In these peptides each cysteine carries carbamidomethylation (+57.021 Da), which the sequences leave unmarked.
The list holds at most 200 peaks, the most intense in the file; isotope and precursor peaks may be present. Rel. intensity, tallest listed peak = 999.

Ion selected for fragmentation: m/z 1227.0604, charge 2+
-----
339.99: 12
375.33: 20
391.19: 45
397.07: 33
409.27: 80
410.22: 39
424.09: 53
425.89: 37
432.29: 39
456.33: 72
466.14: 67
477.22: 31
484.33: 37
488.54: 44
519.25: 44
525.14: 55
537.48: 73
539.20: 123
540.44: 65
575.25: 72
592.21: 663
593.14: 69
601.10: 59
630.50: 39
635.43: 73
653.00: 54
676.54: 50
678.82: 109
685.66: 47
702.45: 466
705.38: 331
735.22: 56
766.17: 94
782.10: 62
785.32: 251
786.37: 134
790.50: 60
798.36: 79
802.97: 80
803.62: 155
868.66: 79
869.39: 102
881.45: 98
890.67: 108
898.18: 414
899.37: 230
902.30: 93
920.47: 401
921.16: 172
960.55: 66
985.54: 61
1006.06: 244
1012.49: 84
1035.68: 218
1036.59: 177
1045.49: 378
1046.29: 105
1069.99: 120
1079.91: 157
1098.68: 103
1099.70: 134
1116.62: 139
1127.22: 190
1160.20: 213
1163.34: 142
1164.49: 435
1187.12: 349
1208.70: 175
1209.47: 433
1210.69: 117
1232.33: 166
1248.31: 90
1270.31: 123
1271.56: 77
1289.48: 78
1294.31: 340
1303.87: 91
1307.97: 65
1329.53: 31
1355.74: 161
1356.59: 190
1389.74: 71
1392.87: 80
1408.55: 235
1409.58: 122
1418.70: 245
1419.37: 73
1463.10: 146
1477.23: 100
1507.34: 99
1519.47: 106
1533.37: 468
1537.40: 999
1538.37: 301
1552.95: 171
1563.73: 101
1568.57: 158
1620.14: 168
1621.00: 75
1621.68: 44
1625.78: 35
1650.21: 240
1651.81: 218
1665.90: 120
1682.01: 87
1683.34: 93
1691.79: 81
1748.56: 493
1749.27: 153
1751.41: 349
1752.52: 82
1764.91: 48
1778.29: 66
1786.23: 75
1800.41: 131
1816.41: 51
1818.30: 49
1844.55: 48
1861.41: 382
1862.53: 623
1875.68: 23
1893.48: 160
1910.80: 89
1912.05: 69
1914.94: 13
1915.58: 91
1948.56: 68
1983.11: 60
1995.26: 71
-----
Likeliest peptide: [Delta:H(2)C(2)]-VLGENYTLEDEEDSQICTVGR (prob. 0.90)
Modified residues: an acetaldehyde adduct on the N-terminus
Theoretical neutral mass: 2452.1064 Da
Precursor error: -0.1 ppm
Explained intensity: 39%
Species: Homo sapiens
Stretches of unproven order: V1-N5, T7-L8, D10-E11, S14-Q15, T18-R21
Annotation: [(397.07, "a4"), (432.29, "y4"), (539.20, "b5"), (575.25, "y5-NH3"), (592.21, "y5"), (593.14, "y5+i"), (702.45, "b6"), (705.38, "y6"), (785.32, "b7-H2O"), (920.47, "y8"), (1006.06, "y17-H2O(2+)"), (1035.68, "y9"), (1036.59, "y9+i"), (1045.49, "b9"), (1164.49, "y10"), (1271.56, "b11-H2O"), (1289.48, "b11"), (1408.55, "y12"), (1409.58, "y12+i"), (1418.70, "b12"), (1533.37, "b13"), (1537.40, "y13"), (1538.37, "y13+i"), (1748.56, "b15"), (1751.41, "y15"), (1752.52, "y15+i"), (1914.94, "y16")]

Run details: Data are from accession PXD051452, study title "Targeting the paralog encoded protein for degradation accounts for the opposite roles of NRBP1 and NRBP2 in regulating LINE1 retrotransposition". The specimen is from Homo sapiens. Recorded for this sample: strain: MCF-7; material: cells; extract: immunoprecipitate, in-gel trypsin digest. Proteolytic enzyme: trypsin. Fragment tolerance: 0.5 m/z.